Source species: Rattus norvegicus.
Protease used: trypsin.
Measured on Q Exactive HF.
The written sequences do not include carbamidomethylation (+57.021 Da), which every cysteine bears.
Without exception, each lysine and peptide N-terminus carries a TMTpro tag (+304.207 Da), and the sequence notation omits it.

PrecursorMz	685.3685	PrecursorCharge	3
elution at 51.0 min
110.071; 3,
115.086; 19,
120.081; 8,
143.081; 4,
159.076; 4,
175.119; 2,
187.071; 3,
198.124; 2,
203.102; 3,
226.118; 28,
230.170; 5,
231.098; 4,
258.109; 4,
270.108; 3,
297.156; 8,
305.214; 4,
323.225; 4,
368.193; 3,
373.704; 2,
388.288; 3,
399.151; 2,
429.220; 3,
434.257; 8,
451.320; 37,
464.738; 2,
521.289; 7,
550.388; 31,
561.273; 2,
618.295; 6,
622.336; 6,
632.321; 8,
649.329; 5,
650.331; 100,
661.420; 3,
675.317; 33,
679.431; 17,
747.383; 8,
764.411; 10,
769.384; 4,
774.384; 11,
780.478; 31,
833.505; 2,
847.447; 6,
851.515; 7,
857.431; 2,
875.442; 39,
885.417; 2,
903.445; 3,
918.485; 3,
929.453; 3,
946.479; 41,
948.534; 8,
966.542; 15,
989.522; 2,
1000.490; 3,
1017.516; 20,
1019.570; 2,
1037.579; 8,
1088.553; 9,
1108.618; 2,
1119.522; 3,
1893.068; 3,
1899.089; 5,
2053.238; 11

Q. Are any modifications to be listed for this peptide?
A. No modifications to list.

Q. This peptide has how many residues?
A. Residue count: 14.

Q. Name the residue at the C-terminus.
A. Lysine (K)

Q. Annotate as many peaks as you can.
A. {"int(AA-CO)": 115.09, "int(AA)": 143.08, "int(AD-CO)": 159.08, "int(AD)": 187.07, "int(PQ-CO)": 198.12, "int(TE-CO)": 203.10, "int(PQ)": 226.12, "int(TE)": 231.10, "int(AAD)": 258.11, "int(PQA)": 297.16, "tag ion": 305.21, "int(PQAA)": 368.19, "b1": 434.26, "y1": 451.32, "b2": 521.29, "y2": 550.39, "a3": 622.34, "b3-H2O": 632.32, "b3": 650.33, "y3-H2O": 661.42, "y3": 679.43, "b4": 747.38, "y4": 780.48, "y5-H2O": 833.51, "a5": 847.45, "y5": 851.52, "b5-H2O": 857.43, "b5": 875.44, "a6": 918.49, "b6-NH3": 929.45, "b6": 946.48, "y6-H2O": 948.53, "y6": 966.54, "a7": 989.52, "b7-NH3": 1000.49, "b7": 1017.52, "y7-H2O": 1019.57, "y7": 1037.58, "b8": 1088.55, "y8": 1108.62}

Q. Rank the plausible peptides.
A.
- ESEPQAAADATEVK 99%